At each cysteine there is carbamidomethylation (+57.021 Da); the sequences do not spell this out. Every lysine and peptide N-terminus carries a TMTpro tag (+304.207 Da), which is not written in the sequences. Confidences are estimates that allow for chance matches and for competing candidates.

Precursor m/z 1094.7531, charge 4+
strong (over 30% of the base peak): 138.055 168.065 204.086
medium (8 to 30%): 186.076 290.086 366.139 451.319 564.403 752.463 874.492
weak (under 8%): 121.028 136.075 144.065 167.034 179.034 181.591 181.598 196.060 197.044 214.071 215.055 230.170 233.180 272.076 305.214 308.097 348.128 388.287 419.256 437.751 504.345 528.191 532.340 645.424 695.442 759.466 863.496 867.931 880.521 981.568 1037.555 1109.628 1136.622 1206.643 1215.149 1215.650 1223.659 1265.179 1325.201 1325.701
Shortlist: no peptide assigned
Neutral mass: 4374.983 Da

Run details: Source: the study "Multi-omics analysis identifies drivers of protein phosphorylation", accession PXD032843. Species sampled: Mus musculus. Sample details: strain: Collaborative Cross strains (mixed in multiplex); material: heart; treatment: fasted 6 hours; extract: Fe-NTA phosphopeptide enrichment; multiplexed samples: male and female mice of 58 Collaborative Cross strains plus pooled reference. Protein cleavage by trypsin. Tandem mass spectra were obtained by HCD.